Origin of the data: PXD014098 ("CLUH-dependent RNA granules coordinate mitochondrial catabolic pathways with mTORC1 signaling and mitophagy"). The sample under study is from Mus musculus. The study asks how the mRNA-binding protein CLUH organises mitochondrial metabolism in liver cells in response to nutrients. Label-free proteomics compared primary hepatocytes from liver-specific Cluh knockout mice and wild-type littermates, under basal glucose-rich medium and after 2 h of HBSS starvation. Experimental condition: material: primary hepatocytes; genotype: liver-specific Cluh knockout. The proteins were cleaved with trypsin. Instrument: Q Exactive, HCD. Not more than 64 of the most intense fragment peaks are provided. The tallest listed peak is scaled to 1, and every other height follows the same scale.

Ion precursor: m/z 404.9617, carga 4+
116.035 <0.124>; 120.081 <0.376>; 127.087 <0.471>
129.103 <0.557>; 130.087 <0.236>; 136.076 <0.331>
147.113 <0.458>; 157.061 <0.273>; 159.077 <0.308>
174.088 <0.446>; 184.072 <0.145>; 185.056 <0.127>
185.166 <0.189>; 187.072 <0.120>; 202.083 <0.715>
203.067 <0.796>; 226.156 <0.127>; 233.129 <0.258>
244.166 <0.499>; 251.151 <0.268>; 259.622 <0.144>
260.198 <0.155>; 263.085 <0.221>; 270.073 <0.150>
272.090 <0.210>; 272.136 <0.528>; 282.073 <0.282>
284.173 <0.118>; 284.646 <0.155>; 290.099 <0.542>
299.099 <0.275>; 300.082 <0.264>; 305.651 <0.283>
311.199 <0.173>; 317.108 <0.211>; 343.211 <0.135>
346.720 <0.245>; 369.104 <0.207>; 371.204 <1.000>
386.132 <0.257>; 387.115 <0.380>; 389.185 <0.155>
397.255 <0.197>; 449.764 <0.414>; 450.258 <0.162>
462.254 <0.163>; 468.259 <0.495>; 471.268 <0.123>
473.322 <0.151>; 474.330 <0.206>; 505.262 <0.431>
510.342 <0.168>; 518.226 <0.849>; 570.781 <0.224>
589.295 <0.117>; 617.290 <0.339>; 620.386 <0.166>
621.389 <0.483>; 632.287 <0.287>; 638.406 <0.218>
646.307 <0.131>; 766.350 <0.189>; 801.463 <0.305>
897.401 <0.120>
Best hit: RDVM[Oxidation]NSPYQIHIK
Chance of being right: 0.99
Runners-up: none
Modified residues: oxidation on M4 | Chemical formula: C70H113N21O21S | Mass error: +2.2 ppm | Intensity explained: 28% | Bonds covered: 11 of 12 | Protein match: Bile acid-CoA:amino acid N-acyltransferase (Baat, Q91X34) | Observed mass: 1615.818 Da | Residues whose order the peaks leave open: R1-D2
What each peak is: y(1) 147.113 | y(2) 260.198 | y(3) 397.255 | y(4) 510.342 | y(5) 638.406 | y(6) 801.463 | y(7)^2+ 449.764 | b(2) 272.136 | b(3) 371.204 | b(4)^2+ 259.622 | b(5) 632.287 | y(1)-H2O 129.103 | y(1)-NH3 130.087 | a(3) 343.211 | PYQ internal 389.185 | imm(Y) 136.076